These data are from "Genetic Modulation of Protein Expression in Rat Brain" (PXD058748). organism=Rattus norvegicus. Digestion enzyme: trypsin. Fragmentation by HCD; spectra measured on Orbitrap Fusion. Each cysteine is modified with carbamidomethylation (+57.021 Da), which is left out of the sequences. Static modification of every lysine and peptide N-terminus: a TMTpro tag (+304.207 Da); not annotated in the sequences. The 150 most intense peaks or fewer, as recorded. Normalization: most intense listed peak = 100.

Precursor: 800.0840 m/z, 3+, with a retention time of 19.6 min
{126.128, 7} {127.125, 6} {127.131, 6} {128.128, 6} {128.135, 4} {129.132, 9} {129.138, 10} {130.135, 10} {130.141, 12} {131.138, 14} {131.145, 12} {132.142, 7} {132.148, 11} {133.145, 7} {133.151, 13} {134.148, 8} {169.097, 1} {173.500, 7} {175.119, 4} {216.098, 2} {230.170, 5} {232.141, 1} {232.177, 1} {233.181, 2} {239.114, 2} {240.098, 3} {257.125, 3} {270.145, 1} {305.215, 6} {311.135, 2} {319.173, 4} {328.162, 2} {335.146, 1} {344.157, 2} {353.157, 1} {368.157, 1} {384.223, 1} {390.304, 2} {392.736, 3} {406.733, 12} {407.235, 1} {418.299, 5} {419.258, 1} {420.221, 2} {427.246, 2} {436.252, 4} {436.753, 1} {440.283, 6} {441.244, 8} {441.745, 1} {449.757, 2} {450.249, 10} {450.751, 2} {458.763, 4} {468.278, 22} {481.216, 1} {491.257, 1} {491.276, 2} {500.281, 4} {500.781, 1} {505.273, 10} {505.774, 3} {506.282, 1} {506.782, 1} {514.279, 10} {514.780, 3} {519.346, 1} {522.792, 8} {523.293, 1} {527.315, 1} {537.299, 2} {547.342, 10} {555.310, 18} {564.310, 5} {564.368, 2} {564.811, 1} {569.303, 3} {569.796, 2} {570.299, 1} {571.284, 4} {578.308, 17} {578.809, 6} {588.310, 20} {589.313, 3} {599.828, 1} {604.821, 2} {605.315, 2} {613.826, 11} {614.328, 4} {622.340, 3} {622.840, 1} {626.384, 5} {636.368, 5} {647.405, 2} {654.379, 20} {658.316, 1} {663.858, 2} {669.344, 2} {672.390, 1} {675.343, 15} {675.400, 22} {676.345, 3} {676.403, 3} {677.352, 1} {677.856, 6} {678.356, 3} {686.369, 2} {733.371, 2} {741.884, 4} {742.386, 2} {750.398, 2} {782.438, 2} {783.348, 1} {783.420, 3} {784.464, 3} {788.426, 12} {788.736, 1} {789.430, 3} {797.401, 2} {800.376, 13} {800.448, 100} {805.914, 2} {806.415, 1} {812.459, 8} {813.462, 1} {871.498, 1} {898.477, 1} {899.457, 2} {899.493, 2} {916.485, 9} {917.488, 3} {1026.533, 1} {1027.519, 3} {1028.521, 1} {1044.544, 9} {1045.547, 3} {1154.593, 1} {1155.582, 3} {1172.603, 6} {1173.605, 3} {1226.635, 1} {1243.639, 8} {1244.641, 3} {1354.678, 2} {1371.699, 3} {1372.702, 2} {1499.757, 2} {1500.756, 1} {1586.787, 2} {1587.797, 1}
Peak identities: y_1 at 175.119 | y_2 at 232.141 | y_3 at 319.173 | y_4 at 420.221 | y_5 at 491.257 | y_6 at 588.310 | y_7 at 675.343 | y_8 at 788.426 | y_9 at 916.485 | y_10 at 1044.544 | y_11 at 1172.603 | y_12 at 1243.639 | y_13 at 1371.699 | y_14 at 1499.757 | y_15 at 1586.787 | b_1 at 418.299 | b_2 at 547.342 | b_3 at 675.400 | b_4 at 812.459 | b_4^2+ at 406.733 | b_5 at 899.493 | b_5^2+ at 450.249 | b_6^2+ at 514.279 | b_7^2+ at 578.308 | b_8 at 1226.635 | b_8^2+ at 613.826 | b_9^2+ at 677.856 | b_10^2+ at 741.884 | b_11^2+ at 805.914 | y_6-17 at 571.284 | y_7-17 at 658.316 | y_9-18 at 898.477 | y_9-17 at 899.457 | y_10-18 at 1026.533 | y_10-17 at 1027.519 | y_11-18 at 1154.593 | y_11-17 at 1155.582 | b_5-18^2+ at 441.244 | b_6-18^2+ at 505.273 | b_7-18^2+ at 569.303 | b_7-17^2+ at 569.796 | b_8-18^2+ at 604.821 | b_8-17^2+ at 605.315 | b_9-17^2+ at 669.344 | b_10-17^2+ at 733.371 | b_11-17^2+ at 797.401 | a_1 at 390.304 | a_2 at 519.346 | a_3 at 647.405 | a_4 at 784.464 | a_5 at 871.498 | internal PA at 169.097 | internal SQ at 216.098 | internal QQ at 257.125 | internal PAT at 270.145 | internal QQA at 328.162 | internal QHS-18 at 335.146 | internal SQQ at 344.157 | internal QHS at 353.157 | internal QHSQ at 481.216 | cleaved tag at 305.215 | reporter ion at 126.128 | reporter ion at 127.125 | reporter ion at 127.131 | reporter ion at 128.128 | reporter ion at 128.135 | reporter ion at 129.132 | reporter ion at 129.138 | reporter ion at 130.135 | reporter ion at 130.141 | reporter ion at 131.138 | reporter ion at 131.145 | reporter ion at 132.142 | reporter ion at 132.148 | reporter ion at 133.145 | reporter ion at 133.151 | reporter ion at 134.148 | b_4^2+ iso1 at 407.235 | b_5-18^2+ iso1 at 441.745 | b_5^2+ iso1 at 450.751 | b_6-18^2+ iso1 at 505.774 | b_6^2+ iso1 at 514.780 | b_7-17^2+ iso1 at 570.299 | b_7^2+ iso1 at 578.809 | y_6 iso1 at 589.313 | b_8^2+ iso1 at 614.328 | y_7 iso1 at 676.345 | b_3 iso1 at 676.403 | y_7 iso2 at 677.352 | b_9^2+ iso1 at 678.356 | b_10^2+ iso1 at 742.386 | y_8 iso1 at 789.430 | b_11^2+ iso1 at 806.415 | b_4 iso1 at 813.462 | y_9 iso1 at 917.488 | y_10-17 iso1 at 1028.521 | y_10 iso1 at 1045.547 | y_11 iso1 at 1173.605 | y_12 iso1 at 1244.641 | y_13 iso1 at 1372.702 | y_14 iso1 at 1500.756 | y_15 iso1 at 1587.797
First choice: LEQHSQQAQQQLSPATSGR (99%)
Theoretical neutral mass: 2397.2321 Da
Explained intensity: 64%
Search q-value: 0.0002
Protein's organism: Rattus norvegicus
Order not fixed by the main ion series: none